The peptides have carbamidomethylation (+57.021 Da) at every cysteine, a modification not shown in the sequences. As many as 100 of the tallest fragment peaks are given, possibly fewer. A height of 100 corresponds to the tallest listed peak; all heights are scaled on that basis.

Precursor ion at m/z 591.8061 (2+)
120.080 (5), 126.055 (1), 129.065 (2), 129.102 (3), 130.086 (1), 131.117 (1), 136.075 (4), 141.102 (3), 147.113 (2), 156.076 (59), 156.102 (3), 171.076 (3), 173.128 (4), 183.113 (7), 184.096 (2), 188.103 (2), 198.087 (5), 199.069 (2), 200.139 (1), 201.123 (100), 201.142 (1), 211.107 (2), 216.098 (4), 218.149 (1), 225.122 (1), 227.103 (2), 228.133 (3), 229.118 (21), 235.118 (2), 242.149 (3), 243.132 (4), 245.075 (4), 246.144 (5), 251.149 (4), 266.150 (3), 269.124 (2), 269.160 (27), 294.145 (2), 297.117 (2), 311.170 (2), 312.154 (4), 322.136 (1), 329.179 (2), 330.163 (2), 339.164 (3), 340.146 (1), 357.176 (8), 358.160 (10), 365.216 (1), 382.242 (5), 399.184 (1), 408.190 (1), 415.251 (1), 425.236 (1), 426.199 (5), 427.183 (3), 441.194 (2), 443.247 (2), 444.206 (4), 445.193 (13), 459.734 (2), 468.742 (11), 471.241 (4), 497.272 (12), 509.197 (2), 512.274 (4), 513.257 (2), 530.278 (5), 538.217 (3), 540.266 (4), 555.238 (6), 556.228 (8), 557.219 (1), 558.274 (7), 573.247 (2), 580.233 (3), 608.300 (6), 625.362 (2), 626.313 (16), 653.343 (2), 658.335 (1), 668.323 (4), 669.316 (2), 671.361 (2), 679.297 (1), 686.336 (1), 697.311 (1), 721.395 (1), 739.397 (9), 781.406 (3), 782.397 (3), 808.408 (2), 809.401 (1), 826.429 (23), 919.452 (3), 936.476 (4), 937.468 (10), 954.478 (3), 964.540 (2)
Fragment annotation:
y1 156.076
y2 269.160
y3 382.242
y4 497.272
y5 626.313
y6 739.397
y7 826.429
y8 954.478
b2 229.118
b3 357.176
b4 444.206
b6 686.336
y2-H2O 251.149
y5-H2O 608.300
y8-H2O 936.476
y8-NH3 937.468
y8-H2O^2 468.742
b2-H2O 211.107
b3-H2O 339.164
b3-NH3 340.146
b4-H2O 426.199
b4-NH3 427.183
b5-NH3 540.266
b6-H2O 668.323
a2 201.123
a3 329.179
a6 658.335
int QS-CO 188.103
int QS-H2O 198.087
int QS 216.098
int LE-H2O 225.122
int LQ 242.149
int LE 243.132
int ED 245.075
int SLE-H2O 312.154
int SLE 330.163
int LED 358.160
int SLED 445.193
int LEDI 471.241
Rank 1: DLQSLEDILH
ID confidence: 0.99
Modified residues: none
Elemental formula: C51H83N13O19
Monoisotopic mass: 1181.5928 Da
Bonds covered: 8 of 9
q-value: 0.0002
From protein: Fibrinogen gamma chain (FGG, P02679)
Peptide ends: one end was not made by the enzyme

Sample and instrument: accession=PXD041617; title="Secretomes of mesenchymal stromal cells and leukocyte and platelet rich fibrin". The analysed material came from Homo sapiens. Sample conditions: material: L-PRF conditioned medium; extract: conditioned medium, 3 kDa ultrafiltration. enzyme=trypsin. How were the spectra acquired? On LTQ Orbitrap Elite, using HCD.